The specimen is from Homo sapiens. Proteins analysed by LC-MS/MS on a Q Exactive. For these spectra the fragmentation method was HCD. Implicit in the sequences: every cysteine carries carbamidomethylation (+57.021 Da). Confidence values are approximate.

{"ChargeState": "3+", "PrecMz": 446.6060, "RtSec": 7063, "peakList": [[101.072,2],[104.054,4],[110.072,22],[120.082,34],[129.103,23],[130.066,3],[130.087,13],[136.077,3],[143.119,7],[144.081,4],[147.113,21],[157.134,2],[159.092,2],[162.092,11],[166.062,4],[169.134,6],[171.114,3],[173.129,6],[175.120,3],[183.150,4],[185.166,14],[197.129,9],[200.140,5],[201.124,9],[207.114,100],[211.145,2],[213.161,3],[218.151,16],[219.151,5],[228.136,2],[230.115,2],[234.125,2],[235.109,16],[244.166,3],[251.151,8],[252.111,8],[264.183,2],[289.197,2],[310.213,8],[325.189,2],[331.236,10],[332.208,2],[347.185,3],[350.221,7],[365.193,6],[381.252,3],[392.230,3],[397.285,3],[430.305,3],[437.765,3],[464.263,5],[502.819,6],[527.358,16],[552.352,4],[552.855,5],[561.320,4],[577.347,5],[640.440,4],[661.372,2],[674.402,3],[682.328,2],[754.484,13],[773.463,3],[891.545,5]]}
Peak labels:
  110.072 Imm-H
  120.082 Imm-F
  129.103 y1-H2O
  130.087 y1-NH3
  147.113 y1
  169.134 internal PV-CO
  183.150 internal LP-CO
  185.166 internal VI-CO
  197.129 internal PV
  200.140 y2-H2O
  201.124 y2-NH3
  207.114 a2
  211.145 internal LP
  213.161 internal VI
  218.151 y2
  228.136 internal NL
  235.109 b2
  251.151 internal IH
  252.111 internal HN
  264.183 y5++
  310.213 internal LPV
  325.189 internal NLP
  331.236 y3
  350.221 internal VIH
  365.193 internal IHN
  381.252 internal PVLA
  430.305 y4
  437.765 y8-NH3++
  464.263 internal VIHN
  502.819 y9++
  527.358 y5
  552.352 y10++
  552.855 y10++ iso1
  640.440 y6
  754.484 y7
  891.545 y8
Possible peptides:
- SFVIHNLPVLAK (0.99)
Modifications: none
Formula: C64H104N16O15
Theoretical neutral mass: 1336.7867 Da
Error: +7.1 ppm
Intensity explained: 81%
Taxon: Homo sapiens
Residues the ladder does not order: S1-F2